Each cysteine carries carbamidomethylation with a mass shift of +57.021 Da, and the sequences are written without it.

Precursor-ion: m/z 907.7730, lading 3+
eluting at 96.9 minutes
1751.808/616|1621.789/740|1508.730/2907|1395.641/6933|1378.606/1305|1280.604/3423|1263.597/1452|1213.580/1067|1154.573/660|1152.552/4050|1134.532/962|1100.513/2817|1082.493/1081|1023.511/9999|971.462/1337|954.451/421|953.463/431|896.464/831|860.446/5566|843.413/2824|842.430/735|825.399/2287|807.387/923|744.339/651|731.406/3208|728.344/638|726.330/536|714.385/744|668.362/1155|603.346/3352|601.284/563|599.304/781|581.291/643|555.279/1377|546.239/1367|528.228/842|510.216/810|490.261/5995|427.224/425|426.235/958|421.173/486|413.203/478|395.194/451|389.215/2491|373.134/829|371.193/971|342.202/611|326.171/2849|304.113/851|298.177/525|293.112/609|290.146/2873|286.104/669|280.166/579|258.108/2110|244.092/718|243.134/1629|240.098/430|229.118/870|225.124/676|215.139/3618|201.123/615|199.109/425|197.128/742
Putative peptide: EITSDPTVQELLDQEYEQLTVDR
Chance of being right: 0.99
Modified residues: none | Precursor error: -2.1 ppm | Share of listed intensity explained: 92% | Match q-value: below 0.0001 | Protein match: DNA-directed RNA polymerase subunit (SMACR_05005, A0A8S9A4X7) | Species: Sordaria macrospora | Precursor neutral mass: 2720.297 Da
Fragment ions: 199.11 internal PT; 201.12 internal TV; 215.14 a2; 225.12 b2-H2O; 229.12 internal LD; 240.10 internal QE-H2O; 243.13 b2; 244.09 internal DQ; 258.11 internal QE; 280.17 internal PTV-H2O; 286.10 internal TSD-H2O; 290.15 y2; 293.11 internal EY; 298.18 internal PTV; 304.11 internal TSD; 326.17 b3-H2O; 342.20 internal LLD; 371.19 internal QEL; 373.13 internal DQE; 389.22 y3; 413.20 b4-H2O; 421.17 internal QEY; 426.24 internal PTVQ; 490.26 y4; 528.23 b5-H2O; 546.24 b5; 555.28 internal PTVQE; 603.35 y5; 668.36 internal PTVQEL; 714.39 y6-NH3; 726.33 b7-H2O; 731.41 y6; 744.34 b7; 825.40 b8-H2O; 842.43 y7-H2O; 843.41 b8; 860.45 y7; 953.46 b9-H2O; 954.45 b9-NH3; 971.46 b9; 1023.51 y8; 1082.49 b10-H2O; 1100.51 b10; 1134.53 y9-H2O; 1152.55 y9; 1213.58 b11; 1263.60 y10-NH3; 1280.60 y10; 1378.61 y11-NH3; 1395.64 y11; 1508.73 y12; 1621.79 y13

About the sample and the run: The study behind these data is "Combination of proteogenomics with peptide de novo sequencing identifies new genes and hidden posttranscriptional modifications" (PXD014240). The sample material stems from Sordaria macrospora. Experimental condition: strain: R19027 (wild type); genotype: wild type; genome: PRJNA391581; material: mycelium; time: 7 days; medium: BMM liquid medium; method: trypsin digestion, pH 8. Peptides were produced with trypsin as the protease.